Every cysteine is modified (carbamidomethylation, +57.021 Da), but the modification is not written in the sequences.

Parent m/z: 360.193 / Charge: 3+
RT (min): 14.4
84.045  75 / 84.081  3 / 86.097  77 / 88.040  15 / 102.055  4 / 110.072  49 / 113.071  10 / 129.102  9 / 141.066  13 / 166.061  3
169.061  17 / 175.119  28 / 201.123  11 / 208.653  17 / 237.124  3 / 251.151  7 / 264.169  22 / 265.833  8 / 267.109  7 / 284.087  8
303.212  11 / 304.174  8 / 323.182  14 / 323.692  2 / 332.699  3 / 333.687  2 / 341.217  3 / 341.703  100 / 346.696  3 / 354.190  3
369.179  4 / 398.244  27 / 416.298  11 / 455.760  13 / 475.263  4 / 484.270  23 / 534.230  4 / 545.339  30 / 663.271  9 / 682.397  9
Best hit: (pyro)-QGDIHELKR - 0.99
Mods: cyclisation to pyroglutamate on the N-terminus | Molecular formula: C46H75N15O15 | Calculated monoisotopic mass: 1077.5567 Da | Residues the ladder does not order: none
Identified fragments:
84.045  75 (a1+) / 84.081  3 (immonium K-NH3) / 86.097  77 (immonium L/I) / 88.040  15 (immonium D) / 102.055  4 (immonium E) / 110.072  49 (immonium H) / 113.071  10 (?) / 129.102  9 (?) / 141.066  13 (a2+) / 166.061  3 (?)
169.061  17 (b2+) / 175.119  28 (y1+) / 201.123  11 (?) / 208.653  17 (y3++) / 237.124  3 (?) / 251.151  7 (internal IH) / 264.169  22 (y4-H2O++) / 265.833  8 (y6+++) / 267.109  7 (internal HE) / 284.087  8 (b3+)
303.212  11 (y2+) / 304.174  8 (y7+++) / 323.182  14 (y8+++) / 323.692  2 (?) / 332.699  3 (y5-H2O++) / 333.687  2 (?) / 341.217  3 (?) / 341.703  100 (y5++) / 346.696  3 (?) / 354.190  3 (precursor-H2O+++)
369.179  4 (?) / 398.244  27 (y6++) / 416.298  11 (y3+) / 455.760  13 (y7++) / 475.263  4 (y8-H2O++) / 484.270  23 (y8++) / 534.230  4 (b5+) / 545.339  30 (y4+) / 663.271  9 (b6+) / 682.397  9 (y5+)

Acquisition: The sample was obtained from Homo sapiens. Fragmentation mode: HCD.